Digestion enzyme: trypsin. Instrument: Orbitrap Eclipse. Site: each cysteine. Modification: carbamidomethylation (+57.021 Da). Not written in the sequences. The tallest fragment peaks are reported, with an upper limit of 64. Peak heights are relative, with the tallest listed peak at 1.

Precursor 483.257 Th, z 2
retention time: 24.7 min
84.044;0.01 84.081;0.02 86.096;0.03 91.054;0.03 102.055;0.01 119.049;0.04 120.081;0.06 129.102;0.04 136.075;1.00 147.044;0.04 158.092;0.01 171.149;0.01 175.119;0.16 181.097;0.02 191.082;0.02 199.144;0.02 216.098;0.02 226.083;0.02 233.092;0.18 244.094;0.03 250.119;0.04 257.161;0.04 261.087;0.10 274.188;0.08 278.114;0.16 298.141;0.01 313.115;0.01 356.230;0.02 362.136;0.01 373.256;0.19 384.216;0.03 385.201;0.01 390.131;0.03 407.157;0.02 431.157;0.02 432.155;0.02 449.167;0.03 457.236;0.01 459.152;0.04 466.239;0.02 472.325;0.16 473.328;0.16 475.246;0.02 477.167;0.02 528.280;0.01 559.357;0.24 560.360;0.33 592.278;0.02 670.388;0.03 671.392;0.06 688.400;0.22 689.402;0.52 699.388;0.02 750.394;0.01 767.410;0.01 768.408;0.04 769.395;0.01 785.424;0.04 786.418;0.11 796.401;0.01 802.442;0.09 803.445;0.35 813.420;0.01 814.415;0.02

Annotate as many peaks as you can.
y1 (175.119), y2 (274.188), y3 (373.256), y4 (472.325), y5 (559.357), y6 (688.400), y7 (802.442), b2 (278.114), b3 (407.157), y1-NH3 (158.092), y2-NH3 (257.161), y3-NH3 (356.230), y6-H2O (670.388), b2-NH3 (261.087), b3-NH3 (390.131), b4-NH3 (477.167), a2 (250.119), internal VV-CO (171.149), internal VV (199.144), internal NE-CO (216.098), internal NE-H2O (226.083), internal NE (244.094), immonium E-H2O (84.044), immonium E (102.055), immonium Y (136.075)

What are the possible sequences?
YNESVVVR, secure

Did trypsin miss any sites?
Zero.